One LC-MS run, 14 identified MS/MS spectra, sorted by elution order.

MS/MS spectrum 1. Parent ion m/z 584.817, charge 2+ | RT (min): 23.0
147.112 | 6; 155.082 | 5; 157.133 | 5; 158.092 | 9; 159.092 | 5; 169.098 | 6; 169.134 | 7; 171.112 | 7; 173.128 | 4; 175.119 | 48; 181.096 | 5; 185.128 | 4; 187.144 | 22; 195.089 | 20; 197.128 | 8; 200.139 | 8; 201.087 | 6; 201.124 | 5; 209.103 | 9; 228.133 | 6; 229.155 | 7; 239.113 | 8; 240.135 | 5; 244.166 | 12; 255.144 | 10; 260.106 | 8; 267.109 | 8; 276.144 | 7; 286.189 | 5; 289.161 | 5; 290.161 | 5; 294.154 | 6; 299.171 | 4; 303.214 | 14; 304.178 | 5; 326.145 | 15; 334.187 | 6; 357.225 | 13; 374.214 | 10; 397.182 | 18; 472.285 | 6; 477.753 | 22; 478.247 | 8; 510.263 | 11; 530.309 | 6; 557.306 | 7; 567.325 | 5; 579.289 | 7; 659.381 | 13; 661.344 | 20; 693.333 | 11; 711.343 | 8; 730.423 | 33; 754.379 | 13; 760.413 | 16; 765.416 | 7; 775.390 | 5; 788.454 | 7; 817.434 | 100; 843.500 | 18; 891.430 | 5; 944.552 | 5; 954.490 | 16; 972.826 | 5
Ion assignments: 175.119 is y1 +R, 530.309 is y4 +QNI, 661.344 is y5 +M, 760.413 is y6 +V, 817.434 is y7 +G, 954.490 is y8 +H, 477.753 is y8++, 158.092 is y1-NH3, 197.128 is b2-H2O, 334.187 is b3-H2O, 187.144 is a2, 294.154 is int. HGV
Best candidate: TLHGVMQNIR, 0.99
Calculated monoisotopic mass: 1167.6183 Da; Explained intensity: 39%; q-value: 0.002; Taxon: Madurella mycetomatis

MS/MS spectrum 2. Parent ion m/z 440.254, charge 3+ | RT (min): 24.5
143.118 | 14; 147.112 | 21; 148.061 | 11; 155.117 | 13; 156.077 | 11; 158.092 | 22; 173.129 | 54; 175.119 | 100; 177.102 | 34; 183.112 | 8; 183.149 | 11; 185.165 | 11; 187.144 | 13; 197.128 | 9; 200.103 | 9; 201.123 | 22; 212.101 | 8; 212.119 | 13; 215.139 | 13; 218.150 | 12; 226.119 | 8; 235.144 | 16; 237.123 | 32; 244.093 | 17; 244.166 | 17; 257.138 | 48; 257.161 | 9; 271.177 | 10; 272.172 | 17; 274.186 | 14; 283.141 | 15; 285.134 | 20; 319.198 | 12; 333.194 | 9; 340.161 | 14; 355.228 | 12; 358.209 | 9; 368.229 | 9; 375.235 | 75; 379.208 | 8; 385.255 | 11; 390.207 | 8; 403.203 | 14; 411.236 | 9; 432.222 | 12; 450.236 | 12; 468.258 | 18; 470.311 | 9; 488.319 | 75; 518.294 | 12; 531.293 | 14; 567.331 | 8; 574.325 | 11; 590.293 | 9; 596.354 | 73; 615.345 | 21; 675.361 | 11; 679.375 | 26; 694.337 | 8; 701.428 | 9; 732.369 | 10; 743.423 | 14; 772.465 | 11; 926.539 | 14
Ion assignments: 175.119 is y1 +R, 274.186 is y2 +V, 375.235 is y3 +T, 488.319 is y4 +I, 701.428 is y7 +GGV, 772.465 is y8 +A, 926.539 is y10 +GP, 450.236 is b4, 732.369 is b8, 158.092 is y1-NH3, 257.161 is y2-NH3, 358.209 is y3-NH3, 470.311 is y4-H2O, 432.222 is b4-H2O, 237.123 is a2, 226.119 is int. GPA, 283.141 is int. GPAG
Best candidate: TYKGPAGGVITVR, 0.99
Calculated monoisotopic mass: 1317.7405 Da; Explained intensity: 36%; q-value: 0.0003; Taxon: Madurella mycetomatis

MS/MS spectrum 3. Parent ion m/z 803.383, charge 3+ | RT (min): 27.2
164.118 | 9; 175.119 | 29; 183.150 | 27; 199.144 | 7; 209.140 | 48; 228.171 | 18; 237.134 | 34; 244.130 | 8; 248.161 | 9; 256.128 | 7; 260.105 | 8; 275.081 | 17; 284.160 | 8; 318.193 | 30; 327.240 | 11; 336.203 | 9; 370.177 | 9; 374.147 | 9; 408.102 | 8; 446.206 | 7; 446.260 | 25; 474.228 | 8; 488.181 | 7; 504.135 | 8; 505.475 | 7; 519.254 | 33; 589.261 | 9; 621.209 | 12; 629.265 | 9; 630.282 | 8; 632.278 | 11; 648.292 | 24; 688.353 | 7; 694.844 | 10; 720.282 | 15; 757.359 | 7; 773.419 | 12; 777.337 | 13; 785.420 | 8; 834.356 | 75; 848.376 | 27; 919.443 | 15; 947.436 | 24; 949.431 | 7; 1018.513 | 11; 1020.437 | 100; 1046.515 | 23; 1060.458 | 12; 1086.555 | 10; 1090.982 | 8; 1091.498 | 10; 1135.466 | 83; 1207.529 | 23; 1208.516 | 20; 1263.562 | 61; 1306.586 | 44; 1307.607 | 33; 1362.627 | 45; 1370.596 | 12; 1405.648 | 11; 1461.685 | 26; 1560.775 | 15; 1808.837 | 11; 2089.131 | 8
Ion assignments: 175.119 is y1 +R, 519.254 is y4 +SQE, 648.292 is y5 +E, 777.337 is y6 +E, 834.356 is y7 +G, 1020.437 is y8 +W, 1135.466 is y9 +D, 1263.562 is y10 +K, 632.278 is y10++, 1362.627 is y11 +V, 1461.685 is y12 +V, 1560.775 is y13 +V, 1090.982 is y18++, 228.171 is b2 +KV, 327.240 is b3 +V, 688.353 is b6 +NC[Carbamidomethyl]S, 848.376 is b7 +C[Carbamidomethyl], 947.436 is b8 +V, 474.228 is b8++, 1046.515 is b9 +V, 694.844 is b12++ +VKD, 630.282 is y5-H2O, 919.443 is a8, 1018.513 is a9, 199.144 is int. VV, 244.130 is int. KD, 260.105 is int. C[Carbamidomethyl]V, 275.081 is int. NC[Carbamidomethyl], 374.147 is int. VNC[Carbamidomethyl], 408.102 is int. C[Carbamidomethyl]SC[Carbamidomethyl], 446.206 is int. SC[Carbamidomethyl]VV, 488.181 is int. DWGE
Best candidate: KVVNC[Carbamidomethyl]SC[Carbamidomethyl]VVVKDWGEESQER, 0.99
Calculated monoisotopic mass: 2407.1260 Da; Explained intensity: 60%; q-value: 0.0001; Taxon: Madurella mycetomatis

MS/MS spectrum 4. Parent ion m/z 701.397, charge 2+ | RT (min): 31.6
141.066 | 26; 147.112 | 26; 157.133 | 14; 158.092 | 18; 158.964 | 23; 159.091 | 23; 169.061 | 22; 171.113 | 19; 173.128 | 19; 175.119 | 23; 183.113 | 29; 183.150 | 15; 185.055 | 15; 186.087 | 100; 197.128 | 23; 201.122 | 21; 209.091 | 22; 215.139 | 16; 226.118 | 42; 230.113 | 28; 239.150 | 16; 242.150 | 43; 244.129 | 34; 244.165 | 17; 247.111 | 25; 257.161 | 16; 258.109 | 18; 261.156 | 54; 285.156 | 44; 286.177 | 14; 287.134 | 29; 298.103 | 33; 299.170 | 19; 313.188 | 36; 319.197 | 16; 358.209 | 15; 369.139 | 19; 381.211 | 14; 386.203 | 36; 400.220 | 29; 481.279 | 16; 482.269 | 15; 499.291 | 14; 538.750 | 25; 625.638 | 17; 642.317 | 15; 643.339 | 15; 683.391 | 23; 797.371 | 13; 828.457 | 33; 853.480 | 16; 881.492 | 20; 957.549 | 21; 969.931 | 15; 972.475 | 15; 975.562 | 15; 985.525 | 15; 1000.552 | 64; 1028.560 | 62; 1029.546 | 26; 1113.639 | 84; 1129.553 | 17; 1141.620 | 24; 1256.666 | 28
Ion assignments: 147.112 is y1 +K, 261.156 is y2 +N, 186.087 is b2 +AN, 299.170 is b3 +L, 683.391 is b6 +EVR, 881.492 is b8 +PT, 1028.560 is b9 +F, 1141.620 is b10 +I, 244.129 is y2-NH3, 957.549 is y8-NH3, 169.061 is b2-NH3, 158.092 is a2, 1000.552 is a9, 1113.639 is a10, 482.269 is int. EVRP
Best candidate: ANLEVRPTFINK, 0.99
Calculated monoisotopic mass: 1400.7776 Da; Explained intensity: 35%; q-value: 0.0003; Taxon: Madurella mycetomatis

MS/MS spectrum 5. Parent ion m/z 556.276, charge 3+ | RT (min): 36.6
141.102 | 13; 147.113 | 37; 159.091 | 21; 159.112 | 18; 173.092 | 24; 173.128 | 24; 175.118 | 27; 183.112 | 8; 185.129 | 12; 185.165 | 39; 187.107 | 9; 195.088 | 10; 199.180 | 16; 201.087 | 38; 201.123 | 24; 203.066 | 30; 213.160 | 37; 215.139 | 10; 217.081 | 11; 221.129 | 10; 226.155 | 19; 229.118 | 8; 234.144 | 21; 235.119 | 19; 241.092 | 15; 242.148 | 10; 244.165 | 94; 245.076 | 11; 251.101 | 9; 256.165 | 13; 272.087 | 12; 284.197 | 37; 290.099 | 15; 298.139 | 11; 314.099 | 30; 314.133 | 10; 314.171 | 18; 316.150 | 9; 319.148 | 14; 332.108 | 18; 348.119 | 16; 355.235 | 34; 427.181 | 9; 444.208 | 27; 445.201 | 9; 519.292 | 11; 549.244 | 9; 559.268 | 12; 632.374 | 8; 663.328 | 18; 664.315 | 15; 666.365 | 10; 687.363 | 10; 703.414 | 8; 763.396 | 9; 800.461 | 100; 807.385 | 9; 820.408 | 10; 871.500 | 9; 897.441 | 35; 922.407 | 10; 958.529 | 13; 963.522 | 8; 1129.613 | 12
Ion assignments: 147.113 is y1 +K, 244.165 is y2 +P, 559.268 is y5 +AED, 687.363 is y6 +K, 800.461 is y7 +I, 963.522 is y8 +Y, 187.107 is b2 +VS, 226.155 is y2-H2O, 159.112 is a2, 272.087 is int. SDS-H2O, 290.099 is int. SDS, 298.139 is int. DSI-H2O, 316.150 is int. DSI, 444.208 is int. KAED
Best candidate: VSDSIDSYIKAEDPK, 0.99
Calculated monoisotopic mass: 1665.8097 Da; Explained intensity: 31%; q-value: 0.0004; Taxon: Madurella mycetomatis

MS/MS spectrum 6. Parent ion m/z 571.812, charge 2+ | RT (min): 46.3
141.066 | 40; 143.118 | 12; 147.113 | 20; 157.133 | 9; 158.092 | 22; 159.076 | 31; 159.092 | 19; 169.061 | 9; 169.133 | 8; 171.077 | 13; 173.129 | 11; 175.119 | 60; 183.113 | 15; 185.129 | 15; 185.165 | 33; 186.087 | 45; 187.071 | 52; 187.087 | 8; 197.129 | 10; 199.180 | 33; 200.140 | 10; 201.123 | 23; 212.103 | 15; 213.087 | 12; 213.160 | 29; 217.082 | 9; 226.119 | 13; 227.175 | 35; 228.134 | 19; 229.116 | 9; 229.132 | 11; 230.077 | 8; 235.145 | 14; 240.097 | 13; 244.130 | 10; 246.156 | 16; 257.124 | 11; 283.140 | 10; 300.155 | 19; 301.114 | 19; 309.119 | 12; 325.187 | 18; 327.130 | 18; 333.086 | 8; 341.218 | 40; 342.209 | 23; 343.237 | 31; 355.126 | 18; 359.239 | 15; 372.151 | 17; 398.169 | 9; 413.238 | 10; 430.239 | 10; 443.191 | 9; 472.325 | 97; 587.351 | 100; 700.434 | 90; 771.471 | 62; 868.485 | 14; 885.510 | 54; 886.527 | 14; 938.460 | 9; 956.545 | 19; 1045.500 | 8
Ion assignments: 175.119 is y1 +R, 246.156 is y2 +A, 359.239 is y3 +I, 472.325 is y4 +L, 587.351 is y5 +D, 700.434 is y6 +I, 771.471 is y7 +A, 885.510 is y8 +N, 956.545 is y9 +A, 187.071 is b2 +AD, 372.151 is b4 +AN, 443.191 is b5 +A, 158.092 is y1-NH3, 229.132 is y2-NH3, 868.485 is y8-NH3, 169.061 is b2-H2O, 240.097 is b3-H2O, 355.126 is b4-NH3, 159.076 is a2, 157.133 is int. AI-CO, 185.129 is int. AI, 186.087 is int. AN, 199.180 is int. LI-CO, 227.175 is int. LI, 257.124 is int. ANA, 300.155 is int. AID, 301.114 is int. DAN, 413.238 is int. AIDL
Best candidate: ADANAIDLIAR, 0.99
Calculated monoisotopic mass: 1141.6091 Da; Explained intensity: 61%; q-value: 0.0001; Taxon: Madurella mycetomatis

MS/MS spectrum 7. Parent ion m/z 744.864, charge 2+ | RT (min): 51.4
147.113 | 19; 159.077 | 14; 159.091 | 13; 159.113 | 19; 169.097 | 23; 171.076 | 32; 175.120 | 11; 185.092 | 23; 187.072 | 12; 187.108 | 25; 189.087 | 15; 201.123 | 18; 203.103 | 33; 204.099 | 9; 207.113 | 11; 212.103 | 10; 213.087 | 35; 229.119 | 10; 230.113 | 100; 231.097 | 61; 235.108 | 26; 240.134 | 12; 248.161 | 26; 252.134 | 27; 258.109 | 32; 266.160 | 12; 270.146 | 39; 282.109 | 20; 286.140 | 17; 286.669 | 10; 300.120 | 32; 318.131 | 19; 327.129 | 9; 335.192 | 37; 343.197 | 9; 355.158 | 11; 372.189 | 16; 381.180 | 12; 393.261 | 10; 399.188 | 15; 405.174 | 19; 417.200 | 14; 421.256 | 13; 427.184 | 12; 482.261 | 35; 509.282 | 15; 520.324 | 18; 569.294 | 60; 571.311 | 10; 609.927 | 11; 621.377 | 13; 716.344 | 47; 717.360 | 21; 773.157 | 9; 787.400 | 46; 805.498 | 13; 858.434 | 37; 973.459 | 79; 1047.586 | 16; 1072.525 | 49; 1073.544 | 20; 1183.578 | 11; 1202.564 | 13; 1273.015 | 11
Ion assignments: 147.113 is y1 +K, 248.161 is y2 +T, 335.192 is y3 +S, 482.261 is y4 +F, 569.294 is y5 +S, 787.400 is y7 +AF, 858.434 is y8 +A, 973.459 is y9 +D, 1072.525 is y10 +V, 187.108 is b2 +VS, 417.200 is b4 +TE, 169.097 is b2-H2O, 270.146 is b3-H2O, 399.188 is b4-H2O, 159.113 is a2, 258.109 is int. DAA, 286.140 is int. VDA, 300.120 is int. STE-H2O, 318.131 is int. STE, 405.174 is int. DAAF
Best candidate: VSTEVDAAFSFSTK, 0.99
Calculated monoisotopic mass: 1487.7144 Da; Explained intensity: 44%; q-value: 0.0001; Taxon: Madurella mycetomatis

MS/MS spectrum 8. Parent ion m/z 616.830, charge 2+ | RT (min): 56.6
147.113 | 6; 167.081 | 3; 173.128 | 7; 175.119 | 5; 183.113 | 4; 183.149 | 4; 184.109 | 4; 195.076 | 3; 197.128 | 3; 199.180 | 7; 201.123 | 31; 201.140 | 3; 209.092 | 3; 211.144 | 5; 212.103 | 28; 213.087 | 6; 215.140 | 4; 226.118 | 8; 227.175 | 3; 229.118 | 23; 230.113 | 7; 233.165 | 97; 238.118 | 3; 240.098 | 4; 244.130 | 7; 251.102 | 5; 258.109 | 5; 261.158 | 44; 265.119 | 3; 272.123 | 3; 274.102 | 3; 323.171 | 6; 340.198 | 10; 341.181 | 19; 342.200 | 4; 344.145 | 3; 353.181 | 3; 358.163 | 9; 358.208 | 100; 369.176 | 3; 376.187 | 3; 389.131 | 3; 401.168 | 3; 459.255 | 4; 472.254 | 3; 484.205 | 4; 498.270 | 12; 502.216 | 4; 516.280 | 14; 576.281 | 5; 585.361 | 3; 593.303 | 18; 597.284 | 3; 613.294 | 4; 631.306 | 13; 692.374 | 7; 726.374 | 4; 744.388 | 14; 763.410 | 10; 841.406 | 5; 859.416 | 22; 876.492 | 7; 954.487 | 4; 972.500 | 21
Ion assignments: 147.113 is y1 +K, 358.208 is y3 +PN, 459.255 is y4 +T, 516.280 is y5 +G, 631.306 is y6 +D, 744.388 is y7 +L, 859.416 is y8 +D, 261.158 is b2 +FL, 972.500 is b9, 244.130 is y2-NH3, 340.198 is y3-H2O, 341.181 is y3-NH3, 498.270 is y5-H2O, 613.294 is y6-H2O, 726.374 is y7-H2O, 841.406 is y8-H2O, 954.487 is b9-H2O, 233.165 is a2, 184.109 is int. PN-CO, 199.180 is int. LI-CO, 201.123 is int. ID-CO, 212.103 is int. PN, 227.175 is int. LI, 229.118 is int. ID, 274.102 is int. DGT, 342.200 is int. LID, 344.145 is int. DLD, 401.168 is int. DLDG
Best candidate: FLIDLDGTPNK, 0.99
Calculated monoisotopic mass: 1231.6449 Da; Explained intensity: 74%; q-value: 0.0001; Taxon: Madurella mycetomatis

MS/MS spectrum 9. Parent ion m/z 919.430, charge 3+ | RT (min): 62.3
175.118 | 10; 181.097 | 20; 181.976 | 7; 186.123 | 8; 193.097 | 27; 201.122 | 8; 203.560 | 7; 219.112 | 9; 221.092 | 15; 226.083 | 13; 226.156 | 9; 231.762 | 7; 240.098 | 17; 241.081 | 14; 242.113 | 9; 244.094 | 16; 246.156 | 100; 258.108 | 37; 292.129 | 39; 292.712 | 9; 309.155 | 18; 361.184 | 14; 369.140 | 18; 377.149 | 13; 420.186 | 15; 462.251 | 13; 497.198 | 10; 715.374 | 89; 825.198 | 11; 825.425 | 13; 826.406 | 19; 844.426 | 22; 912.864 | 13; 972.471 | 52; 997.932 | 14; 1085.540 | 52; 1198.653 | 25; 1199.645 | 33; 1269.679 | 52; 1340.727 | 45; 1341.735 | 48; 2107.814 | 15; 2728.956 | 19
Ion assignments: 175.118 is y1 +R, 246.156 is y2 +A, 361.184 is y3 +D, 181.097 is y3++, 715.374 is y6 +PKE, 972.471 is y8 +EQ, 1085.540 is y9 +L, 1198.653 is y10 +L, 1269.679 is y11 +A, 1340.727 is y12 +A, 292.129 is b3 +AGY, 420.186 is b4 +Q, 825.425 is y7-H2O, 826.406 is y7-NH3, 193.097 is int. GY-CO, 219.112 is int. FA, 221.092 is int. GY, 226.083 is int. EN-H2O, 226.156 is int. PK, 240.098 is int. QE-H2O, 244.094 is int. EN, 258.108 is int. QE, 1341.735 is y12 isotope
Best candidate: AGYQEQEGYENFAALLEQPKEDAR, 0.90
Calculated monoisotopic mass: 2755.2726 Da; Explained intensity: 73%; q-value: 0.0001; Taxon: Madurella mycetomatis

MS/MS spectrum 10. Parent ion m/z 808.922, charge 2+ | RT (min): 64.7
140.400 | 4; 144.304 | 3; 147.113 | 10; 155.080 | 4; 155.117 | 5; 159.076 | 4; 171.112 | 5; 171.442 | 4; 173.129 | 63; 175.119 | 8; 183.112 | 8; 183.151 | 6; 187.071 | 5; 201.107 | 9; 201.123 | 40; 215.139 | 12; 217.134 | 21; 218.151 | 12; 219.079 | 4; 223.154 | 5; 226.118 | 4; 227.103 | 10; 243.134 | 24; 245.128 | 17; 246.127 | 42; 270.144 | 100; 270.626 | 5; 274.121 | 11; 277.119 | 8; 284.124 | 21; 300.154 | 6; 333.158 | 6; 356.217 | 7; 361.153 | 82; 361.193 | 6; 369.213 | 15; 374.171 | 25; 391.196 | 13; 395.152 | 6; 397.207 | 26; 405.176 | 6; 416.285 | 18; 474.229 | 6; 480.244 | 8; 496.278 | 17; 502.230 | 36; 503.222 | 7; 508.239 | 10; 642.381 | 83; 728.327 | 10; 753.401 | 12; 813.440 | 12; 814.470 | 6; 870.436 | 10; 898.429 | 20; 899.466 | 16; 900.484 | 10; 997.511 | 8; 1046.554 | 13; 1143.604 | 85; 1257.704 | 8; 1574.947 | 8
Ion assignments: 147.113 is y1 +K, 416.285 is y4 +GLV, 642.381 is y6 +PE, 1046.554 is y9 +FEQ, 1143.604 is y10 +P, 201.123 is b2 +SL, 361.153 is b3 +C[Carbamidomethyl], 183.112 is b2-H2O, 173.129 is a2, 333.158 is a3, 159.076 is int. EG-CO, 171.112 is int. GL, 187.071 is int. EG, 217.134 is int. PF-CO, 226.118 is int. QP, 227.103 is int. PE, 245.128 is int. PF, 246.127 is int. LC[Carbamidomethyl]-CO, 274.121 is int. LC[Carbamidomethyl], 277.119 is int. FE, 284.124 is int. PEG, 300.154 is int. EGL, 374.171 is int. PFE, 397.207 is int. PEGL, 405.176 is int. FEQ, 496.278 is int. PEGLV, 502.230 is int. PFEQ, 728.327 is int. PFEQPE
Best candidate: SLC[Carbamidomethyl]IPFEQPEGLVK, 0.99
Calculated monoisotopic mass: 1615.8280 Da; Explained intensity: 63%; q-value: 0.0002; Taxon: Madurella mycetomatis

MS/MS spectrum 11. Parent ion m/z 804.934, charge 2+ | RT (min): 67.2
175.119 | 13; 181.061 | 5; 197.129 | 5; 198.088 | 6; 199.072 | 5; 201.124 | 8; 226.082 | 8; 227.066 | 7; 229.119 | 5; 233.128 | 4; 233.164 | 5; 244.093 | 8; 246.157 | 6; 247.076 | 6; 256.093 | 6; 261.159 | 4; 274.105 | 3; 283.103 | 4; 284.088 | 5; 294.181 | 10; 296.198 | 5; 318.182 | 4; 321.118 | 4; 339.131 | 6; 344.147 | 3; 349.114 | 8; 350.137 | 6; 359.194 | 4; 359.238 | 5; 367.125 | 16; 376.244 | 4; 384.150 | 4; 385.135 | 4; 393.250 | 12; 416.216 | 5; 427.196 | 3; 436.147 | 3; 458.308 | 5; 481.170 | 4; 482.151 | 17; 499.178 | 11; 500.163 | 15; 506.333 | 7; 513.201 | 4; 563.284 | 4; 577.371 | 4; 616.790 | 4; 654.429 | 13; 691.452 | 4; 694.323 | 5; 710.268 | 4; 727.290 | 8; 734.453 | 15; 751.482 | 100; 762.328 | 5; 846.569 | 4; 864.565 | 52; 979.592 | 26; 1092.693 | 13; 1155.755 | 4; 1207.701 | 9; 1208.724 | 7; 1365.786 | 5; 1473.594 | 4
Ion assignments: 175.119 is y1 +R, 246.157 is y2 +A, 359.238 is y3 +L, 458.308 is y4 +V, 654.429 is y6 +PV, 751.482 is y7 +P, 376.244 is y7++, 864.565 is y8 +L, 979.592 is y9 +D, 1207.701 is y11 +DL, 1365.786 is y13 +GT, 244.093 is b2 +QD, 734.453 is y7-NH3, 226.082 is b2-H2O, 227.066 is b2-NH3, 283.103 is b3-H2O, 284.088 is b3-NH3, 384.150 is b4-H2O, 385.135 is b4-NH3, 499.178 is b5-H2O, 500.163 is b5-NH3, 727.290 is b7-H2O, 197.129 is int. PV, 201.124 is int. DL-CO, 229.119 is int. DL, 256.093 is int. DGT-H2O, 274.105 is int. DGT, 294.181 is int. PPV, 296.198 is int. PVV, 344.147 is int. DLD, 393.250 is int. PPVV, 506.333 is int. PPVVL, 577.371 is int. PPVVLA
Best candidate: QDGTDLDLPPVVLAR, 0.99
Calculated monoisotopic mass: 1607.8519 Da; Explained intensity: 69%; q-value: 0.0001; Taxon: Madurella mycetomatis

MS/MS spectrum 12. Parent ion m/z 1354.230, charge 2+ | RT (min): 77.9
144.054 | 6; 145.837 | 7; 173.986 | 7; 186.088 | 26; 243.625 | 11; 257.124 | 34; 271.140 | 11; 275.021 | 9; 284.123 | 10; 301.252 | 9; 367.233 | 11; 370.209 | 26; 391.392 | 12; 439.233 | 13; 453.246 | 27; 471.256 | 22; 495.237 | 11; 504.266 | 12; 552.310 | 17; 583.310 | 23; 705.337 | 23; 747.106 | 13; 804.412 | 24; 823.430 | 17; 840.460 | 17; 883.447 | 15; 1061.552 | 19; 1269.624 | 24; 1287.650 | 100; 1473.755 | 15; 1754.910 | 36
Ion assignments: 504.266 is y4, 705.337 is y6 +SN, 804.412 is y7 +V, 1061.552 is y10 +GTV, 1287.650 is y12 +PE, 1473.755 is y14 +SV, 1754.910 is y17 +PLA, 186.088 is b2 +NA, 257.124 is b3 +A, 370.209 is b4 +L, 471.256 is b5 +T, 840.460 is b9, 1269.624 is y12-H2O, 453.246 is b5-H2O, 552.310 is b6-H2O, 823.430 is b9-NH3, 271.140 is int. VGN, 284.123 is int. PEG, 583.310 is int. PEGTVV
Best candidate: NAALTVGNVLPLASVPEGTVVSNVEEK, 0.90
Calculated monoisotopic mass: 2706.4440 Da; Explained intensity: 80%; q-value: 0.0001; Taxon: Madurella mycetomatis

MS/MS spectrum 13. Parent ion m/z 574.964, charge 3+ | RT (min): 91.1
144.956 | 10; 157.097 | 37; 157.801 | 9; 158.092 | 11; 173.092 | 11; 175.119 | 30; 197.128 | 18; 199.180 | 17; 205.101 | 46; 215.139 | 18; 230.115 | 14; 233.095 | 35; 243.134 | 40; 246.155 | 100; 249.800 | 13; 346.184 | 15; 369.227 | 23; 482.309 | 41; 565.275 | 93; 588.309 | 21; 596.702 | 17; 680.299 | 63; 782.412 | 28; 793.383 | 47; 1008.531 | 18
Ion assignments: 175.119 is y1 +R, 246.155 is y2 +A, 565.275 is y5 +GFD, 680.299 is y6 +D, 793.383 is y7 +L, 233.095 is b2 +TM, 346.184 is b3 +L, 588.309 is b5 +EL, 158.092 is y1-NH3, 205.101 is a2, 197.128 is int. IT-H2O, 215.139 is int. IT, 230.115 is int. TQ, 243.134 is int. LE
Best candidate: TMLELITQLDGFDAR, 0.99
Calculated monoisotopic mass: 1721.8658 Da; Explained intensity: 71%; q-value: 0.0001; Taxon: Madurella mycetomatis

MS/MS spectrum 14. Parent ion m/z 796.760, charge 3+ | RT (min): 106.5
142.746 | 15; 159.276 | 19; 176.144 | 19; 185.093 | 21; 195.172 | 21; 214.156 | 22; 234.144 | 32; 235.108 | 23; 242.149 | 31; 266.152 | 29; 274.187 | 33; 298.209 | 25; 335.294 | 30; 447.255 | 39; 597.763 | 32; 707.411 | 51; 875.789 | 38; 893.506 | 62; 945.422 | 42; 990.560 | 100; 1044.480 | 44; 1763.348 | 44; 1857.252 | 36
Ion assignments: 234.144 is y2 +SK, 447.255 is y4 +NV, 707.411 is y6 +FL, 893.506 is y8 +SV, 990.560 is y9 +P, 945.422 is b9, 1044.480 is b10 +V, 185.093 is int. PS, 214.156 is int. LQ-CO, 242.149 is int. LQ
Best candidate: SGIETDLDNVLQIPSVFLNVSK, 0.90
Calculated monoisotopic mass: 2387.2584 Da; Explained intensity: 55%; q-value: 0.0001; Taxon: Madurella mycetomatis

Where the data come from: Organism(s): Madurella mycetomatis. The sample: strain: MM55; material: mycelia; treatment: iron limitation; time: 7 days; medium: iron-deplete yeast nitrogen base with glucose and glutamine, pH 6.5; extract: SDS lysate, FASP tryptic digest. Proteins were subjected to digestion with trypsin. For these measurements the instrument was Q Exactive and fragmentation was done by HCD.